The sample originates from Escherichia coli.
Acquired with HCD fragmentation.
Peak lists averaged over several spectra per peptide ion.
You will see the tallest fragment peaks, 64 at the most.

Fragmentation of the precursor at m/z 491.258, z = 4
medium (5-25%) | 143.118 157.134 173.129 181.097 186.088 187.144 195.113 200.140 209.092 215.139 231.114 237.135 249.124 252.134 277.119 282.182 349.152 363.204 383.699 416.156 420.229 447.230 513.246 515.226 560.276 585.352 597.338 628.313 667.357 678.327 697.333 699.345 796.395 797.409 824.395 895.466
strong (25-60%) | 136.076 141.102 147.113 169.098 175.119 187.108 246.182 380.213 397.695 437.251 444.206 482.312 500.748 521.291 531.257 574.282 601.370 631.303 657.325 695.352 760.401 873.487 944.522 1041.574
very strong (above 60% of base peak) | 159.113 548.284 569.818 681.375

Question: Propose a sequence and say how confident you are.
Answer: KAYGQFEPPALYDHVVK
How sure: very high

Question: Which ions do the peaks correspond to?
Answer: 136.076 -> Imm-Y; 141.102 -> int PA-28; 147.113 -> y1; 169.098 -> int PA; 173.129 -> y3(2+); 186.088 -> int GQ; 195.113 -> int PP; 200.140 -> b2; 237.135 -> int HV; 246.182 -> y2; 249.124 -> int FE-28; 277.119 -> int FE; 282.182 -> int PAL; 349.152 -> int YGQ; 363.204 -> b3; 380.213 -> y10(3+); 416.156 -> int YDH; 420.229 -> b4; 482.312 -> y4; 500.748 -> b9-18(2+); 515.226 -> int YDHV; 521.291 -> y9(2+); 531.257 -> b5-17; 548.284 -> b5; 560.276 -> int PALYD; 569.818 -> y10(2+); 597.338 -> y5; 657.325 -> int PPALYD; 667.357 -> a6; 678.327 -> b6-17; 695.352 -> b6; 697.333 -> int PALYDH; 760.401 -> y6; 796.395 -> a7; 797.409 -> a7+i; 824.395 -> b7; 873.487 -> y7; 944.522 -> y8; 1041.574 -> y9